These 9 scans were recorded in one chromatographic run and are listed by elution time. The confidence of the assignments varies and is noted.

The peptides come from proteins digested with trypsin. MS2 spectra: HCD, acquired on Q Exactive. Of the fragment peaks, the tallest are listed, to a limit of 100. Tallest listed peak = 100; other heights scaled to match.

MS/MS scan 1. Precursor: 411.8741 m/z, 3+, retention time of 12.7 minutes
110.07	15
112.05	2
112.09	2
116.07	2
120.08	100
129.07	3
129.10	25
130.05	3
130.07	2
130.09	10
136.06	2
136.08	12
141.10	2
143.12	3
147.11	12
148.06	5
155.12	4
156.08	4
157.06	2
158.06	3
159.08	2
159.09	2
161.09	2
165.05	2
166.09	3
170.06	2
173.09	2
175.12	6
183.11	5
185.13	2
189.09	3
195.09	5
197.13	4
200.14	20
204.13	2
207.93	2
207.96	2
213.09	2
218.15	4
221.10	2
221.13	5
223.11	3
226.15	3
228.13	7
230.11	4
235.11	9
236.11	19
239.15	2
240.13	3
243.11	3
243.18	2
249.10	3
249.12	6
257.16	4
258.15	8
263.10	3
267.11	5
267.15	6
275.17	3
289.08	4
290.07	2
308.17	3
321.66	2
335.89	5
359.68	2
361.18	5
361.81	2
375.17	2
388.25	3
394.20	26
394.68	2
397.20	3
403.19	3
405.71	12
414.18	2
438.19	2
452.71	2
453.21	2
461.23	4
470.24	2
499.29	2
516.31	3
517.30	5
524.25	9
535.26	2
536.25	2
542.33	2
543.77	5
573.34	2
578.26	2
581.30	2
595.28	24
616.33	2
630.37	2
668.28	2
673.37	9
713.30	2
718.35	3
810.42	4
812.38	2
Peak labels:
147.11 → y1 +K
275.17 → y2 +Q
616.33 → y5 +NQV
673.37 → y6 +G
810.42 → y7 +H
405.71 → y7++
470.24 → y8++ +E
543.77 → y9++ +F
129.10 → y1-H2O
130.09 → y1-NH3
257.16 → y2-H2O
258.15 → y2-NH3
397.20 → y7-NH3++
461.23 → y8-H2O++
535.26 → y9-NH3++
267.15 → a2
414.18 → internal-FEH
110.07 → immonium H
120.08 → immonium F
Candidate: FFEHGNQVQK
ID confidence: 0.95
Calculated monoisotopic mass: 1232.5938 Da
Precursor error: +5.4 ppm
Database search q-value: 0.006
Measured neutral mass: 1232.600 Da

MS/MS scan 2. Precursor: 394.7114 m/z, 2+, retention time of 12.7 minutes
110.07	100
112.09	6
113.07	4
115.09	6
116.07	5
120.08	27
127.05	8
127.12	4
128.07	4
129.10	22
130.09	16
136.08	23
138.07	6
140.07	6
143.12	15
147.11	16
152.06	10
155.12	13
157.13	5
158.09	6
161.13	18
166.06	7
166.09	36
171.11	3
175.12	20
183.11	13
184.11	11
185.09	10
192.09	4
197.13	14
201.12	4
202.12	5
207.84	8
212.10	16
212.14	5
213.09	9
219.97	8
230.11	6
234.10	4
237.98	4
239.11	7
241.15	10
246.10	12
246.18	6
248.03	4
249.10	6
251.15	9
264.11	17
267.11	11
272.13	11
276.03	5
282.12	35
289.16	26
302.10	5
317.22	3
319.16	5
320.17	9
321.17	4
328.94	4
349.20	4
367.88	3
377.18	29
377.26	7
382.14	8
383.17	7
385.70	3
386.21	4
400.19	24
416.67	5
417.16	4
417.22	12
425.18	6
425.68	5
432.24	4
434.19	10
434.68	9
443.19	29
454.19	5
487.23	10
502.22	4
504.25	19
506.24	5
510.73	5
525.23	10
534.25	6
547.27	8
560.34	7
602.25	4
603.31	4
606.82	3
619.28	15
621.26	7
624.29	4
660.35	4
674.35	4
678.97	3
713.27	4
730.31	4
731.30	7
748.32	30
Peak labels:
147.11 → y1 +K
246.18 → y2 +V
317.22 → y3 +A
432.24 → y4 +D
547.27 → y5 +D
660.35 → y6 +L
129.10 → y1-H2O
130.09 → y1-NH3
454.19 → b4-H2O
525.23 → b5-H2O
624.29 → b6-H2O
385.70 → precursor-H2O++
Candidate: QLDDAVK
ID confidence: 0.90
Calculated monoisotopic mass: 787.4076 Da
Precursor error: +0.8 ppm
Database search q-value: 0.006
Measured neutral mass: 787.408 Da

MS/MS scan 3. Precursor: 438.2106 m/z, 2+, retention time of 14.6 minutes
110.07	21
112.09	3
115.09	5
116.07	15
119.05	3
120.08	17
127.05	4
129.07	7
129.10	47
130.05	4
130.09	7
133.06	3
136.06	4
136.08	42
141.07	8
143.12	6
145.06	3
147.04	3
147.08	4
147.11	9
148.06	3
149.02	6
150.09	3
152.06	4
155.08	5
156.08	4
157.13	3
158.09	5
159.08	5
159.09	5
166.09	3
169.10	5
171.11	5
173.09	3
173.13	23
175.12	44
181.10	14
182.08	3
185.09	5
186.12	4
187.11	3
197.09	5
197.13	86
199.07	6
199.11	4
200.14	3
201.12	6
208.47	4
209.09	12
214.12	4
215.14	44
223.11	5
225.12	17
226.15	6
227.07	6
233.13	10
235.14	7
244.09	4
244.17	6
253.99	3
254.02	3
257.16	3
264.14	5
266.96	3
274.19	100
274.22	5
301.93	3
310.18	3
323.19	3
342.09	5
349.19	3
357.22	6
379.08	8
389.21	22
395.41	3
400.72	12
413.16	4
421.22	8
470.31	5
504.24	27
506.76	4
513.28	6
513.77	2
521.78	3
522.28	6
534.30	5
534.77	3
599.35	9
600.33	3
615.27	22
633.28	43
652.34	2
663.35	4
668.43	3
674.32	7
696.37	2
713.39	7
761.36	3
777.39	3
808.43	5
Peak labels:
175.12 → y1 +R
274.19 → y2 +V
389.21 → y3 +D
504.24 → y4 +D
633.28 → y5 +E
158.09 → y1-NH3
257.16 → y2-NH3
615.27 → y5-H2O
225.12 → b2-H2O
215.14 → a2
112.09 → immonium R-NH3
Candidate: ELEDDVR
ID confidence: 0.90
Calculated monoisotopic mass: 874.4032 Da
Precursor error: +3.9 ppm
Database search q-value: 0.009
Measured neutral mass: 874.407 Da

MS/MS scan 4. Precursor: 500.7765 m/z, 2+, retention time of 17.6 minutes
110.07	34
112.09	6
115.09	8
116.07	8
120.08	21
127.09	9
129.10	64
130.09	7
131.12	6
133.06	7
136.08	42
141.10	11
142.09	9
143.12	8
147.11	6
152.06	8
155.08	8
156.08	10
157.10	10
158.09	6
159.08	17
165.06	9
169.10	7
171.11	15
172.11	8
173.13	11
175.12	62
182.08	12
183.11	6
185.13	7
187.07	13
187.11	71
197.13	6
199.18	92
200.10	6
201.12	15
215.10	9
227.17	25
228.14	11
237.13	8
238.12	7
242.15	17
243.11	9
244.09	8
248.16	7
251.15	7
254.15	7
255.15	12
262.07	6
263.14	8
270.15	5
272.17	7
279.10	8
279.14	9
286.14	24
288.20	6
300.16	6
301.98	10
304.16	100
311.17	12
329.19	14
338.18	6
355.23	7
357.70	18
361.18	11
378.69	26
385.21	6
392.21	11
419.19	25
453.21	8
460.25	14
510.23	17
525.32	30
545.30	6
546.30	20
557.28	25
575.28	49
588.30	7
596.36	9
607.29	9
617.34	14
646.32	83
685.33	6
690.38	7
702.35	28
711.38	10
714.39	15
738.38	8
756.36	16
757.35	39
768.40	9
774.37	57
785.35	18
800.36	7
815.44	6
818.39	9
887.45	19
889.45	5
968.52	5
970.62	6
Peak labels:
175.12 → y1 +R
304.16 → y2 +E
419.19 → y3 +D
575.28 → y5 +GV
646.32 → y6 +A
774.37 → y7 +Q
887.45 → y8 +L
227.17 → b2 +IL
355.23 → b3 +Q
158.09 → y1-NH3
756.36 → y7-H2O
757.35 → y7-NH3
378.69 → y7-H2O++
199.18 → a2
228.14 → internal-AGV
112.09 → immonium R-NH3
Candidate: ILQAGVDER
ID confidence: 0.98
Calculated monoisotopic mass: 999.5349 Da
Precursor error: +3.5 ppm
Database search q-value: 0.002
Measured neutral mass: 999.538 Da

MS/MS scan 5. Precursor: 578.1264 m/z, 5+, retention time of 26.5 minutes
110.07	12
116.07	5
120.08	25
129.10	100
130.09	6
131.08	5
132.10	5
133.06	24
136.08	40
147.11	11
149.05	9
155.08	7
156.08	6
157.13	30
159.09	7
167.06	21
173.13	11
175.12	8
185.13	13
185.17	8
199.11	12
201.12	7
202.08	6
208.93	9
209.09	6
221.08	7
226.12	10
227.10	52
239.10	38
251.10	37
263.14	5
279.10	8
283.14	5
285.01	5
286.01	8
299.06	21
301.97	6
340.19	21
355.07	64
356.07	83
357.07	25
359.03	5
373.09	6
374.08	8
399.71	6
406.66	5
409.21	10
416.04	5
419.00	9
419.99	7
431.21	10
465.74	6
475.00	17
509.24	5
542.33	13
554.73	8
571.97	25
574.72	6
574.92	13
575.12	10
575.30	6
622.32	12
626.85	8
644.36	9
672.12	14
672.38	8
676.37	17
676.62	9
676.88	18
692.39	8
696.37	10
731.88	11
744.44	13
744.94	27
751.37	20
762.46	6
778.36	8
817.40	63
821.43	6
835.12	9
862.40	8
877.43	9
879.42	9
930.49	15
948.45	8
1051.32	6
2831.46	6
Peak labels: none
Candidate: no peptide assigned
Measured neutral mass: 2885.596 Da

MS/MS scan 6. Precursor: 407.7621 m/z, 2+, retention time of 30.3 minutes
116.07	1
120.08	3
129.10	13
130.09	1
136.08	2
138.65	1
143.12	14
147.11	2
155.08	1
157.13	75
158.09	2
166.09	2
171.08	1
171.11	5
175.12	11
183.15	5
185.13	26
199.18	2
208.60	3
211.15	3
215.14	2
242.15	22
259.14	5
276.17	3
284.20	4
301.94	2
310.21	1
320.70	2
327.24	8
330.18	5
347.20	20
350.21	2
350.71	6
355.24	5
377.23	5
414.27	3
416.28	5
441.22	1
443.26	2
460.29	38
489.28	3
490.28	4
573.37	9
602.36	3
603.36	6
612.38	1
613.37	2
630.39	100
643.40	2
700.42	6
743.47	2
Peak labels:
175.12 → y1 +R
347.20 → y3 +TA
460.29 → y4 +L
573.37 → y5 +I
171.11 → b2 +AV
242.15 → b3 +A
355.24 → b4 +I
158.09 → y1-NH3
330.18 → y3-NH3
443.26 → y4-NH3
143.12 → a2
327.24 → a4
284.20 → internal-VAI
Candidate: AVAILTAR
ID confidence: 0.90
Calculated monoisotopic mass: 813.5072 Da
Precursor error: +3.0 ppm
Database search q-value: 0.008
Measured neutral mass: 813.510 Da

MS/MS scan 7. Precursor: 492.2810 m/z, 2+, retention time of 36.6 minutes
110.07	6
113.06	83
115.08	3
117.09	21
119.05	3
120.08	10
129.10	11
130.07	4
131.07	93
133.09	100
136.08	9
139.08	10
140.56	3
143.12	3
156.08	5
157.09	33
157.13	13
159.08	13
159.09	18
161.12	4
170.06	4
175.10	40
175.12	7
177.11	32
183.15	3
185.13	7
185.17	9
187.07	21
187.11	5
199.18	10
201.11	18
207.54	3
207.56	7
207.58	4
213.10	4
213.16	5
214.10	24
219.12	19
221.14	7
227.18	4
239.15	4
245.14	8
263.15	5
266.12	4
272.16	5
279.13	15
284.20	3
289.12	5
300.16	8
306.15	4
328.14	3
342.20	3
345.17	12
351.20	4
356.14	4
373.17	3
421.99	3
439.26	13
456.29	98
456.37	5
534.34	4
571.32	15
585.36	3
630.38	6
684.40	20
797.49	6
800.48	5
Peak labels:
175.12 → y1 +R
456.29 → y4 +PAI
571.32 → y5 +D
684.40 → y6 +L
797.49 → y7 +I
187.07 → b2 +DA
300.16 → b3 +I
159.08 → a2
272.16 → a3
439.26 → internal-ILDP
Candidate: DAILDPAIR
ID confidence: 0.75
Measured neutral mass: 982.547 Da

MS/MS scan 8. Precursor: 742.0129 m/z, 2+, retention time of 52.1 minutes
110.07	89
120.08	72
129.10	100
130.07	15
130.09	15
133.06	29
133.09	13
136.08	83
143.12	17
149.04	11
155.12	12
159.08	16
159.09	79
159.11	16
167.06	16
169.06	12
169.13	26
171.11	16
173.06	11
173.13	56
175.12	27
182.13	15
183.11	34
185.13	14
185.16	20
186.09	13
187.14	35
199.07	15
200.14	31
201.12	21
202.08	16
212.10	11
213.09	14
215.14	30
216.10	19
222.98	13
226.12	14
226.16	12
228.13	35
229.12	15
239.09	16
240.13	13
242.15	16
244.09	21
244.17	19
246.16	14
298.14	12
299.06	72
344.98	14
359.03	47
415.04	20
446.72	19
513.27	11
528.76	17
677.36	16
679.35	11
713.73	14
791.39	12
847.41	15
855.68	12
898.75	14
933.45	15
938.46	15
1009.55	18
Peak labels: none
Candidate: not identified
Measured neutral mass: 1482.011 Da

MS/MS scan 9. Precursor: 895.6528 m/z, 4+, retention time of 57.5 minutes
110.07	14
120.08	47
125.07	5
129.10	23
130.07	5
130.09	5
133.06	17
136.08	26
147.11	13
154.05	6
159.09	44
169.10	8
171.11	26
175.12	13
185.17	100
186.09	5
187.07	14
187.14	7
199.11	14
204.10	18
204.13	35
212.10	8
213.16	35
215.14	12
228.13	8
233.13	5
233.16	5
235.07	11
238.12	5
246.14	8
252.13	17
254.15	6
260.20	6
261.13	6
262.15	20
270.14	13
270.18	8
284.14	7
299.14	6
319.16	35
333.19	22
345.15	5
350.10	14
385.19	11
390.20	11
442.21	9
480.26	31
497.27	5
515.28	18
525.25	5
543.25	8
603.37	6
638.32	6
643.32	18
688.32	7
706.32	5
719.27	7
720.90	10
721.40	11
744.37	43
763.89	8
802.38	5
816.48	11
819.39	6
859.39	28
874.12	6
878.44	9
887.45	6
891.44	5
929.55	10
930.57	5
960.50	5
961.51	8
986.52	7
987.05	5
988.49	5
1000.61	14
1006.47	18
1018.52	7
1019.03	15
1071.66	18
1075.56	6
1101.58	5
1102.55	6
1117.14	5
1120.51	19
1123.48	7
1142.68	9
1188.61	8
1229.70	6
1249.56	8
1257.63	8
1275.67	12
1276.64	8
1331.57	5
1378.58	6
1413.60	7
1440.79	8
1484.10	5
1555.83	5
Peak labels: none
Candidate: none found
Measured neutral mass: 3578.582 Da